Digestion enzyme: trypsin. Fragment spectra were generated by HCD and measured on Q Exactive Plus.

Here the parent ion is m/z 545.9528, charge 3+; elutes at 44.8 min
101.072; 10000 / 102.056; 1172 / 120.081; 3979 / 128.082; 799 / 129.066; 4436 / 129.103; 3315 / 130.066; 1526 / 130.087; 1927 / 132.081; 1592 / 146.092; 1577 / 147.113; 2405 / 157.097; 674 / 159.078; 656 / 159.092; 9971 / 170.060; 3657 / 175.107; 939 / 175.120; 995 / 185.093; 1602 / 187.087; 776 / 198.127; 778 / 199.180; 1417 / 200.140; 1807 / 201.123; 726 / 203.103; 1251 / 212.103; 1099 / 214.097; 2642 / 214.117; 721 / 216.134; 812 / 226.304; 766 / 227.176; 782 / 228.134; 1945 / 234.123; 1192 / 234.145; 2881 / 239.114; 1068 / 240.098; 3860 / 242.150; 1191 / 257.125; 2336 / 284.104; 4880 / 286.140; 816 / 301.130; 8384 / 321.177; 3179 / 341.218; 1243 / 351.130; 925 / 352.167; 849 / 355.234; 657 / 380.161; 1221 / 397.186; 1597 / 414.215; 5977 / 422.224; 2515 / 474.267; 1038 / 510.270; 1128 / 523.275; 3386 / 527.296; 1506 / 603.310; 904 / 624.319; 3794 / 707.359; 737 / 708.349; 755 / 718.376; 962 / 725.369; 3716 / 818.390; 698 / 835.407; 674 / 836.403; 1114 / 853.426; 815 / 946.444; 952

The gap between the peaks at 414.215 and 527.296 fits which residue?
Gap of 113.081 observed, consistent with residue mass 113.084 for leucine or isoleucine (L/I).

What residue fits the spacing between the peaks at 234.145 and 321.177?
The match is serine (S): gap 87.032, residue mass 87.032.

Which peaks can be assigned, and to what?
y1 = 147.113, y2 = 234.145, y3 = 321.177, y4 = 422.224, y5 = 523.275, y6 = 624.319, y7 = 725.369, y8 = 853.426, b2 = 301.130, b3 = 414.215, b4 = 527.296, y1-H2O = 129.103, y1-NH3 = 130.087, y2-H2O = 216.134, y4-NH3(2+) = 203.103, y7-H2O = 707.359, y7-NH3 = 708.349, y8-H2O = 835.407, y8-NH3 = 836.403, y11-NH3(2+) = 603.310, b2-NH3 = 284.104, b3-NH3 = 397.186, b4-NH3 = 510.270, internal LL-CO = 199.180, internal NL-CO = 200.140, internal LL = 227.176, internal NL = 228.134, internal LQ = 242.150, internal QQ = 257.125, internal NLL = 341.218, internal LLQ = 355.234, immonium Q = 101.072, immonium W = 159.092

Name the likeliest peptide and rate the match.
WNLLQQQTTTTSSK
Chance of being right: 99%